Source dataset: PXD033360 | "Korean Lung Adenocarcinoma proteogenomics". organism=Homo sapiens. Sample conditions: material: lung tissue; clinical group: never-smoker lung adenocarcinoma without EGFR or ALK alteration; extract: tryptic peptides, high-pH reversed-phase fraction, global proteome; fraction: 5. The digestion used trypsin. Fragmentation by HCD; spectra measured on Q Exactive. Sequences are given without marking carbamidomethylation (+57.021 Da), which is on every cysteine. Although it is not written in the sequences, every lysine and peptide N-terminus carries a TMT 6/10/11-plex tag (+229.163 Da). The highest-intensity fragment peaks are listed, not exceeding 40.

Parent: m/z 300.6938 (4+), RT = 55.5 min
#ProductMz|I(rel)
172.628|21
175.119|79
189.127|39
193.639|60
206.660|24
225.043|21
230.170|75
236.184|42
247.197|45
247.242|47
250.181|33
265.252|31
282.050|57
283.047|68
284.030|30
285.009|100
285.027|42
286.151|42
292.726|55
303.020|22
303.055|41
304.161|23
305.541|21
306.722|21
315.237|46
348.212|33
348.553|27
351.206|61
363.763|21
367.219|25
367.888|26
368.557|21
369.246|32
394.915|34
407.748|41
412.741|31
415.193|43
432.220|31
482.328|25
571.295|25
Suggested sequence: RLLRQER (80%) or RLLQRER (15%)
Measured neutral mass: 1198.746 Da
Fragment annotation for the leading candidate: 175.119: y1 | 193.639: b1^2 | 230.170: cleaved tag | 250.181: b2^2 | 286.151: y2-H2O | 304.161: y2 | 306.722: b3^2 | 351.206: y5^2 | 407.748: y6^2 | 415.193: y3-NH3 | 432.220: y3 | 482.328: b2-NH3 | 571.295: y4-NH3